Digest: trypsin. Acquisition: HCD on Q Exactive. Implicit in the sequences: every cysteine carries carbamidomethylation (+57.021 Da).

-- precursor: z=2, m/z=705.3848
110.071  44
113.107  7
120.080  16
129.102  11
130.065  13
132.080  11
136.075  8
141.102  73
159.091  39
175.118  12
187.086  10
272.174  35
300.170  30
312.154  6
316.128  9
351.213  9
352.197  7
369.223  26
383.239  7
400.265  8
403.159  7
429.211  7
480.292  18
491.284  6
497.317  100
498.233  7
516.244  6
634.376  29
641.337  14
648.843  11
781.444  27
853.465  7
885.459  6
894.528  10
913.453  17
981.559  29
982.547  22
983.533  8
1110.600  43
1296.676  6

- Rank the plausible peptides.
  IWESLFHPPRK
Match confidence: 99%

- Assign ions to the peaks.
  y4 (497.32); imm(H) (110.07); y9 (1110.60); imm(W) (159.09); a2 (272.17); b2 (300.17); y5 (634.38); y8 (981.56); y6 (781.44); y4-NH3 (480.29); b7 (913.45); imm(F) (120.08); y1-H2O (129.10); y10²⁺ (648.84); y7 (894.53); internal-WE (316.13); internal-PPR (351.21); y3 (400.27); y3-NH3 (383.24); b4-H2O (498.23); b3 (429.21); internal-WES (403.16); y8²⁺ (491.28); b4 (516.24); y10 (1296.68); a7 (885.46)

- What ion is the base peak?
  The ion observed at m/z 497.317 is y4. It represents the last 4 residues (PPRK), charge 1+.

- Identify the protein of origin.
  AT-rich interactive domain-containing protein 2 (ARID2, Q68CP9), residues 265 to 275.

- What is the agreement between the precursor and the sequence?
  The calculated m/z comes out at 705.3881, for an error of -4.6 ppm.